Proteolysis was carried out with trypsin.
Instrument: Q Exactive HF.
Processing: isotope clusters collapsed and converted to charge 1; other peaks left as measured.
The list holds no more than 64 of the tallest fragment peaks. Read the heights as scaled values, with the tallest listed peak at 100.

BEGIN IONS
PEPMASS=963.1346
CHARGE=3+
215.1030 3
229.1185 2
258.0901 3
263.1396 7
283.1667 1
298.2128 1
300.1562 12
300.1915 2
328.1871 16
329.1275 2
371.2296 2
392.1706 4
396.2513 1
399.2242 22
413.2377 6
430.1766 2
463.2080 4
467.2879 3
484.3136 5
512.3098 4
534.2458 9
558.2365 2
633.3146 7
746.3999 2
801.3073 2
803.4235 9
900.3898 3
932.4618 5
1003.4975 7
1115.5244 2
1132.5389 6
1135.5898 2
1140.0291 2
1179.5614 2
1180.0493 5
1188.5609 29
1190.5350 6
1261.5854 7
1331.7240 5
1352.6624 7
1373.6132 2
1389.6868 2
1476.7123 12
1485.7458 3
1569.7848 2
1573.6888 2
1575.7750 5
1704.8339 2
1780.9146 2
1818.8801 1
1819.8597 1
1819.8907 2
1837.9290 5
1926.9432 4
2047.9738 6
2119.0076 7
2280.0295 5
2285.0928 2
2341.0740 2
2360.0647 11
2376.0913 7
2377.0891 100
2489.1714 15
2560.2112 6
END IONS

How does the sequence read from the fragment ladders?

Taking the precursor at m/z 963.1346 with its charge of 3+, we get a neutral mass of 2886.382 Da.

y ions read from the C-terminal end; the starting point is water plus a proton (19.018):
y(n) 392.1706: +373.1528 = an open gap
y(n) 463.2080: +71.0374 = A
y(n) 534.2458: +71.0378 = A
y(n) 633.3146: +99.0688 = V
y(n) 746.3999: +113.0853 = L/I
y(n) 803.4235: +57.0236 = G
y(n) 932.4618: +129.0383 = E
y(n) 1003.4975: +71.0357 = A
y(n) 1132.5389: +129.0414 = E
y(n) 1261.5854: +129.0465 = E
y(n) 1389.6868: +128.1014 = K
y(n) 1476.7123: +87.0255 = S
y(n) 1575.7750: +99.0627 = V
y(n) 1704.8339: +129.0589 = E
y(n) 1818.8801: +114.0462 = N
y(n) 2047.9738: +229.0937 = tentatively Q + T, order unknown
y(n) 2119.0076: +71.0338 = A
y(n) 2376.0913: +257.0837 = tentatively C(+57.02) + P, or E + Q, order unknown
y(n) 2489.1714: +113.0801 = L/I
y(n) 2560.2112: +71.0398 = A
Gap between the last y ion and the whole peptide (MH+): 327.18 = an open gap

Series: b; read from: N-terminus; start: a proton (1.007):
b2 215.1030: +214.0957 = tentatively D + V, order unknown
b3 328.1871: +113.0841 = L/I
b4 399.2242: +71.0371 = A
b5 512.3098: +113.0856 = L/I

Combined: {214.0957}LAL{257.0837}A{229.0937}NEVSKEEAEGLVAA{373.1528}. These steps give only the mass of each gap. Each L may be isoleucine.

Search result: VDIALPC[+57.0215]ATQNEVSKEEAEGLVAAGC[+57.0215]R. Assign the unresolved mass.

Gap 214.0957 -> VD (214.095)
Gap 257.0837 -> PC[+57.0215] (257.083)
Gap 229.0937 -> TQ (229.106)
Gap 373.1528 -> GC[+57.0215]R (373.153)
Its calculated mass is 2886.385 Da, and the precursor gives 2886.382.

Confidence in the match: 99%
Identified fragments: {"b2+": 215.10, "internal-DI": 229.12, "internal-PC[+57.0215]": 258.09, "internal-IAL": 298.21, "internal-DIA": 300.16, "a3+": 300.19, "b3+": 328.19, "internal-PC[+57.0215]A": 329.13, "a4+": 371.23, "y3+": 392.17, "b4+": 399.22, "internal-DIAL": 413.24, "internal-PC[+57.0215]AT": 430.18, "y4+": 463.21, "a5+": 484.31, "b5+": 512.31, "y5+": 534.25, "internal-PC[+57.0215]ATQ": 558.24, "y6+": 633.31, "y7+": 746.40, "y8+": 803.42, "y9+": 932.46, "y10+": 1003.50, "y11-NH3+": 1115.52, "y11+": 1132.54, "y21++": 1140.03, "y22-NH3++": 1180.05, "y22++": 1188.56, "y12+": 1261.59, "y13+": 1389.69, "y14+": 1476.71, "y15+": 1575.78, "y16+": 1704.83, "y17+": 1818.88, "y17+ 13C": 1819.89, "y19+": 2047.97, "y20+": 2119.01, "y22+": 2376.09, "y23+": 2489.17, "y24+": 2560.21}